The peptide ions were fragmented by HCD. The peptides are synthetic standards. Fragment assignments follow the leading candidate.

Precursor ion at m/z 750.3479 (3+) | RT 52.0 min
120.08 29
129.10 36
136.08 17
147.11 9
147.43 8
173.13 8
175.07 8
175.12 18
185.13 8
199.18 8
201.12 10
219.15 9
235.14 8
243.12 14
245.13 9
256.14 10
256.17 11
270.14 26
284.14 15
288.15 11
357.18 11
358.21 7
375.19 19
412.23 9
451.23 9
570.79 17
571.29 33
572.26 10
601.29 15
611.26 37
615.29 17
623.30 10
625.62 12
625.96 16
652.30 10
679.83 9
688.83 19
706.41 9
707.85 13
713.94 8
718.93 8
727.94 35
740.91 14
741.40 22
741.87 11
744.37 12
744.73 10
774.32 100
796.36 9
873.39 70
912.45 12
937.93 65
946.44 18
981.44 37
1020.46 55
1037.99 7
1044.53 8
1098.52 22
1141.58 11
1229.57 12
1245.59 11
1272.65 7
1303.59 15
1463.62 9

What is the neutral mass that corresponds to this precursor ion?
Evaluating 3 × (m/z − 1.00728) gives 2248.022 Da.

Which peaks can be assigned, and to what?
[(175.12, "y1 +R"), (451.23, "y3 +FE"), (611.26, "y4 +C(cam)"), (774.32, "y5 +Y"), (873.39, "y6 +V"), (1020.46, "y7 +F"), (1303.59, "y9 +PW"), (652.30, "y9++"), (1463.62, "y10 +C(cam)"), (796.36, "y11++ +K"), (937.93, "y13++ +PW"), (981.44, "y14++ +S"), (1037.99, "y15++ +L"), (175.07, "b2 +SS"), (288.15, "b3 +L"), (375.19, "b4 +S"), (946.44, "b8"), (1229.57, "b10 +PW"), (615.29, "b10++"), (688.83, "b11++ +F"), (270.14, "b3-H2O"), (357.18, "b4-H2O"), (679.83, "b11-H2O++"), (173.13, "int(SL-CO)"), (201.12, "int(SL)"), (256.14, "int(PW-CO)"), (284.14, "int(PW)"), (412.23, "int(PWK)"), (572.26, "int(PWKC(cam))"), (120.08, "imm F"), (136.08, "imm Y")]

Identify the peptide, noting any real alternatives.
1. SSLSPWKC(cam)PWFVYC(cam)FER 99%